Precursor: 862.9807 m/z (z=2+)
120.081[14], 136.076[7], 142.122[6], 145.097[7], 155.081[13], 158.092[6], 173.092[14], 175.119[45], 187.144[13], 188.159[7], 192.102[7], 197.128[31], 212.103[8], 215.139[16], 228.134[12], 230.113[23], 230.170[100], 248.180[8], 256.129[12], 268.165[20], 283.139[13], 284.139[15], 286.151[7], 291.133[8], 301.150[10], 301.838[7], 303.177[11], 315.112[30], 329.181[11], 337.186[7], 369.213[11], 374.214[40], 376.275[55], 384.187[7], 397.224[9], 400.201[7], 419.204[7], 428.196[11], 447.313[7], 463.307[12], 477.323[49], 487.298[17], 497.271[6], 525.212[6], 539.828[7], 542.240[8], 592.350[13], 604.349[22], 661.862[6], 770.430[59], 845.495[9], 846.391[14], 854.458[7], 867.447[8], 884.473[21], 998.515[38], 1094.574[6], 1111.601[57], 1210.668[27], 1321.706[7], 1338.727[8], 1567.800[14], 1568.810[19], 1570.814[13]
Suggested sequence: LTATQVLNNPWIAQR - 99%
Modified residues: none | Theoretical neutral mass: 1723.9370 Da | Error: +5.7 ppm | Matched intensity: 54% | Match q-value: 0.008 | Measured neutral mass: 1723.947 Da
Identified fragments: y6 at 770.430; y9 at 1111.601; y1 at 175.119; y3 at 374.214; y8 at 998.515; b2-H2O at 197.128; y10 at 1210.668; int(TQ) at 230.113; y7 at 884.473; b3-H2O at 268.165; y4 at 487.298; b2 at 215.139; int(PW) at 284.139; int(TA) at 173.092; int(ATQ-H2O) at 283.139; a2 at 187.144; int(TA-H2O) at 155.081; int(QV) at 228.134; y2 at 303.177; int(TQV) at 329.181; b4-H2O at 369.213; int(ATQ) at 301.150; int(PWI) at 397.224; int(NP) at 212.103; y11 at 1338.727; y7-NH3 at 867.447; int(TA-CO) at 145.097; y11-NH3 at 1321.706; y2-NH3 at 286.151; p-NH3(2+) at 854.458; b5-H2O at 497.271; y1-NH3 at 158.092; y9-NH3 at 1094.574

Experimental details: The sample was sourced from Haliotis discus hannai. The sample: run type: fraction series; material: cerebral ganglion; time of day: 00:00 (group D) and 12:00 (group L) mixed in TMT set. Proteolysis: trypsin. Which instrument and fragmentation? LTQ FT and HCD.